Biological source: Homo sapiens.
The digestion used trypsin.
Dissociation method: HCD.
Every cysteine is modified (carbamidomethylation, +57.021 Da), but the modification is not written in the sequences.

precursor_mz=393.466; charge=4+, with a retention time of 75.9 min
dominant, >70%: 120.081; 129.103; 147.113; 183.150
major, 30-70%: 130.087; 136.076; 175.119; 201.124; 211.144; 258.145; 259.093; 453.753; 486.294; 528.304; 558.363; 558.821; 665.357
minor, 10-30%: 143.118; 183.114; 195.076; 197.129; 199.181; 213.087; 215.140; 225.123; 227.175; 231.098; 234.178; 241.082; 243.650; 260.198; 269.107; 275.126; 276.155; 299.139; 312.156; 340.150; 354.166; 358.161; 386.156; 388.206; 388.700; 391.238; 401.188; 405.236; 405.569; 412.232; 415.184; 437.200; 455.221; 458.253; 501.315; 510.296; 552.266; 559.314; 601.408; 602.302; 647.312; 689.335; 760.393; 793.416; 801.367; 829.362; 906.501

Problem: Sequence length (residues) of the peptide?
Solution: 13 amino acid residues.

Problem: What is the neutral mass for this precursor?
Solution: 1569.835 Da, calculated as (m/z − 1.00728) × 4.

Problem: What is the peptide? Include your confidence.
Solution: EEVPPILQHHMLK (high)

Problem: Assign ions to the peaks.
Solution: y1-H2O (129.10), y1-NH3 (130.09), y1 (147.11), a2 (231.10), b2-H2O (241.08), b2 (259.09), y2 (260.20), b3-H2O (340.15), b3 (358.16), y6-NH3²⁺ (388.70), y3 (391.24), y10³⁺ (405.24), y10³⁺+i (405.57), b4-H2O (437.20), y7²⁺ (453.75), y8²⁺ (510.30), y4 (528.30), b5 (552.27), y9²⁺ (558.82), b6 (665.36), y6 (793.42), b8 (906.50)

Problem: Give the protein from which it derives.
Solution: Nucleolar pre-ribosomal-associated protein 1 (URB1, O60287), residues 595 to 607.